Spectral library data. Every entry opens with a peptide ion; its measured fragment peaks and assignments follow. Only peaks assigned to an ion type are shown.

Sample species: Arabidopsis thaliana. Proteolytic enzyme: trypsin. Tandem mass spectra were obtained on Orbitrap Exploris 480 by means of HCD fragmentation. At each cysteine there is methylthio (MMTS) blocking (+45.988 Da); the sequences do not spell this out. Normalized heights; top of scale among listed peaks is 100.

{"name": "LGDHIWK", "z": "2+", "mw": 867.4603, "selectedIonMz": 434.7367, "peaks": [[129.103,50,"y1-H2O"],[130.087,45,"y1-NH3"],[143.118,13,"a2"],[147.113,47,"y1"],[159.092,16,"imm(W)"],[171.113,13,"b2"],[223.156,9,"internal HI-CO"],[225.098,4,"internal DH-CO"],[251.151,13,"internal HI"],[253.094,19,"internal DH"],[272.176,5,"internal IW-CO"],[286.141,5,"b3"],[292.172,12,"y4++"],[300.171,7,"internal IW"],[310.115,72,"internal GDH"],[315.182,3,"y2-H2O"],[316.166,7,"y2-NH3"],[333.193,40,"y2"],[349.686,11,"y5++"],[366.179,17,"internal DHI"],[369.191,7,"y6-H2O++"],[378.197,37,"y6++"],[395.204,40,"a4"],[405.189,12,"b4-H2O"],[423.199,100,"b4"],[425.732,4,"precursor-H2O++"],[437.231,4,"internal HIW"],[446.277,17,"y3"],[508.289,29,"a5"],[536.283,30,"b5"],[552.258,3,"internal DHIW"],[583.336,22,"y4"],[694.368,7,"a6"],[698.363,15,"y5"],[722.362,7,"b6"],[737.374,9,"y6-H2O"],[755.385,94,"y6"]]}
Posterior probability: 0.99

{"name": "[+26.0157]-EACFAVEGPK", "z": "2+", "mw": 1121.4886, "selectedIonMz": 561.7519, "peaks": [[120.081,18,"imm(F)"],[127.087,9,"internal GP-CO"],[128.071,16,"a1"],[129.103,6,"y1-H2O"],[130.087,3,"y1-NH3"],[147.113,7,"y1"],[155.082,3,"internal GP"],[156.066,2,"b1"],[171.113,5,"internal AV"],[199.108,100,"a2"],[209.093,6,"b2-H2O"],[219.113,3,"internal FA"],[226.156,5,"y2-H2O"],[227.103,61,"b2"],[229.119,1,"internal VE"],[244.166,16,"y2"],[269.078,4,"internal CF-CO"],[283.178,2,"y3-H2O"],[297.073,5,"internal CF"],[301.188,44,"y3"],[318.182,1,"internal FAV"],[348.105,4,"a3"],[358.090,2,"b3-H2O"],[368.110,9,"internal ACF"],[376.101,14,"b3"],[412.220,10,"y4-H2O"],[430.231,22,"y4"],[467.179,1,"internal CFAV"],[495.173,2,"a4"],[505.159,2,"b4-H2O"],[523.169,4,"b4"],[529.299,18,"y5"],[594.207,2,"b5"],[600.337,38,"y6"],[747.405,44,"y7"],[896.403,58,"y8"],[967.439,3,"y9"]]}
Posterior probability: 0.90

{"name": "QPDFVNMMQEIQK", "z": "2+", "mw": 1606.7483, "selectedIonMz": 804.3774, "peaks": [[120.081,52,"imm(F)"],[129.103,24,"y1-H2O"],[130.087,9,"y1-NH3"],[147.113,28,"y1"],[208.109,17,"b2-H2O"],[209.093,42,"b2-NH3"],[213.088,8,"internal PD"],[235.108,51,"internal DF-CO"],[242.151,12,"internal IQ"],[257.162,28,"y2-H2O"],[258.109,21,"internal QE"],[258.146,47,"y2-NH3"],[260.108,7,"internal MQ"],[263.104,11,"internal DF"],[275.172,42,"y2"],[323.136,11,"b3-H2O"],[324.120,78,"b3-NH3"],[360.158,8,"internal PDF"],[371.194,7,"internal QEI"],[388.256,28,"y3"],[389.150,12,"internal MQE"],[470.205,9,"b4-H2O"],[471.187,34,"b4-NH3"],[517.300,19,"y4"],[520.193,8,"internal MMQE"],[569.275,9,"b5-H2O"],[570.257,20,"b5-NH3"],[628.334,11,"y5-NH3"],[645.358,31,"y5"],[683.317,10,"b6-H2O"],[684.304,15,"b6-NH3"],[776.399,32,"y6"],[795.379,90,"precursor-H2O++"],[814.357,21,"b7-H2O"],[815.344,23,"b7-NH3"],[907.439,41,"y7"],[945.398,21,"b8-H2O"],[1004.462,13,"y8-NH3"],[1021.483,100,"y8"],[1073.454,18,"b9-H2O"],[1120.555,31,"y9"],[1202.499,66,"b10-H2O"],[1315.582,31,"b11-H2O"],[1382.652,15,"y11"],[1443.641,7,"b12-H2O"],[1444.638,12,"b12-NH3"]]}
Posterior probability: 0.99

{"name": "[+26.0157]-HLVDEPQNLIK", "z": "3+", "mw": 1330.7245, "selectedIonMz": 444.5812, "peaks": [[129.103,23,"y1-H2O"],[130.086,30,"y1-NH3"],[136.087,20,"a1"],[147.113,48,"y1"],[164.082,52,"b1"],[200.139,12,"internal NL-CO"],[226.120,13,"internal PQ"],[228.135,7,"internal NL"],[243.110,6,"internal QN"],[249.172,20,"a2"],[260.198,18,"y2"],[277.167,61,"b2"],[340.163,15,"internal PQN"],[341.220,9,"internal NLI"],[348.208,11,"y6-NH3++"],[348.240,7,"a3"],[356.194,8,"internal QNL"],[356.722,22,"y6++"],[376.235,31,"b3"],[453.247,17,"internal PQNL"],[487.326,18,"y4"],[491.262,100,"b4"],[592.309,12,"a5"],[598.358,14,"y5-NH3"],[602.296,8,"b5-H2O"],[615.381,14,"y5"],[620.306,57,"b5"],[712.438,21,"y6"],[959.467,7,"b8"]]}
Posterior probability: 0.90